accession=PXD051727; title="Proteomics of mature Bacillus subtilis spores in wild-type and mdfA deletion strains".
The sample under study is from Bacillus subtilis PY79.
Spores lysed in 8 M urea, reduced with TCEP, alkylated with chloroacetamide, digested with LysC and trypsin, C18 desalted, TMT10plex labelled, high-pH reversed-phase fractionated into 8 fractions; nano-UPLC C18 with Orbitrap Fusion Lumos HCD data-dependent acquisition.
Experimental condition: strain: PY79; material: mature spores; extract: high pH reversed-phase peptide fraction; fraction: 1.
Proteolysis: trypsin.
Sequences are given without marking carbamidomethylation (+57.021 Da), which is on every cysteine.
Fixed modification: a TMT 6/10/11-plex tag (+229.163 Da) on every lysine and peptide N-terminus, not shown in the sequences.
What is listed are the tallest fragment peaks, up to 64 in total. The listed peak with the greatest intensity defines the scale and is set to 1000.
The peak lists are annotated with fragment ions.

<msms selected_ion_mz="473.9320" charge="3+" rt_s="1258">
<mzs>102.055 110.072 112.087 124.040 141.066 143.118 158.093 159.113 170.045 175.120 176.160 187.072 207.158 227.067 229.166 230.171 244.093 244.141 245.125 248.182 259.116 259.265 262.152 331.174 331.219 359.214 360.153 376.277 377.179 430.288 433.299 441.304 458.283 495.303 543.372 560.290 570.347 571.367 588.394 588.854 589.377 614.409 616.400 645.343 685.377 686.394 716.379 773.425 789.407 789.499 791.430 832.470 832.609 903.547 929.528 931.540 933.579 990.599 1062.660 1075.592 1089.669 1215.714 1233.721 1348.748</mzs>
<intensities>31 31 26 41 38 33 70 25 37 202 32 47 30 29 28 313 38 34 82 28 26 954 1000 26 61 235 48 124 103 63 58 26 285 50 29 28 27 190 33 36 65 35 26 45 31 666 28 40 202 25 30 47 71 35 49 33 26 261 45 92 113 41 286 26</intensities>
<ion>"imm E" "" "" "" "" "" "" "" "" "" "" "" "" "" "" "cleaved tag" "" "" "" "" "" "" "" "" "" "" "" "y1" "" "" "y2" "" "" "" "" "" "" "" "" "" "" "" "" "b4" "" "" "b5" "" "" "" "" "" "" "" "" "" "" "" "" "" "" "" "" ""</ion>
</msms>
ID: AQSEAEAAGK
Conf.: 90%
Competing matches: none close
Modified residues: only the fixed ones
Mass error: -2.1 ppm
Intensity explained: 9%
From protein: Isocitrate dehydrogenase [NADP] (icd, P39126)
Position in protein: 269-278
Taxon: Bacillus subtilis
Precursor neutral mass: 1418.774 Da
Order not fixed by the main ion series: A1-E4, E6-A8